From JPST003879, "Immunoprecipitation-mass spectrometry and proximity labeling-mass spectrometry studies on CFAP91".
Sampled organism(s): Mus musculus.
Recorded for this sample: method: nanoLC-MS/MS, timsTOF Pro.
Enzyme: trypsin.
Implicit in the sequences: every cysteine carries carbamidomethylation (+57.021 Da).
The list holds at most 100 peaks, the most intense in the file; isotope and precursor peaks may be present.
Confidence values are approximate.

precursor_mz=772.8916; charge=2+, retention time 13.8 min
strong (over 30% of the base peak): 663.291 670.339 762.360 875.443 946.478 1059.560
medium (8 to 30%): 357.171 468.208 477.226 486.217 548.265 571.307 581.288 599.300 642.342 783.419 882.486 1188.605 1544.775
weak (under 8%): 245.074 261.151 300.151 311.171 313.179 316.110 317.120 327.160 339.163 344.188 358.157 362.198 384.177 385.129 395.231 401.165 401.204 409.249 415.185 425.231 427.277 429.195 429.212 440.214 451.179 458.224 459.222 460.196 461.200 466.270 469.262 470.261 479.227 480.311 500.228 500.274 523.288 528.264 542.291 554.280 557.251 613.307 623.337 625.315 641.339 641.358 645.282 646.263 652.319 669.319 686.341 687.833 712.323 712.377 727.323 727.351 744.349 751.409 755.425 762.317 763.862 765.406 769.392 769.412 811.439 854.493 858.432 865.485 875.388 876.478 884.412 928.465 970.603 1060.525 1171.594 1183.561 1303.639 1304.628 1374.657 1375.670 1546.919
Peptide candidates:
1) GLADELALVDADTNK - 0.99
PTMs: none | Molecular formula: C65H109N17O26 | Error: -2.8 ppm | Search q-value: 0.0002 | Order not fixed by the main ion series: G1-L2, N14-K15
Identified fragments: 245.074 -> DE internal, 261.151 -> y(2), 300.151 -> LAD internal, 316.110 -> ADE internal, 339.163 -> b(4)-H2O, 344.188 -> y(3)-H2O, 357.171 -> b(4), 358.157 -> DEL internal, 362.198 -> y(3), 401.165 -> VDAD internal, 429.195 -> LADE internal, 429.212 -> y(8)-H2O^2, 458.224 -> a(5), 459.222 -> y(4)-H2O, 460.196 -> y(4)-NH3, 468.208 -> b(5)-H2O, 477.226 -> y(4), 486.217 -> b(5), 548.265 -> y(5), 571.307 -> a(6), 581.288 -> b(6)-H2O, 599.300 -> b(6), 642.342 -> a(7), 645.282 -> y(6)-H2O, 646.263 -> y(6)-NH3, 652.319 -> y(12)^2, 663.291 -> y(6), 670.339 -> b(7), 687.833 -> y(13)^2, 744.349 -> y(7)-H2O, 755.425 -> a(8), 762.360 -> y(7), 765.406 -> b(8)-H2O, 783.419 -> b(8), 854.493 -> a(9), 875.443 -> y(8), 882.486 -> b(9), 928.465 -> y(9)-H2O, 946.478 -> y(9), 1059.560 -> y(10), 1183.561 -> b(12), 1188.605 -> y(11), 1303.639 -> y(12), 1374.657 -> y(13), 1375.670 -> y(13) isotope, 1544.775 -> prec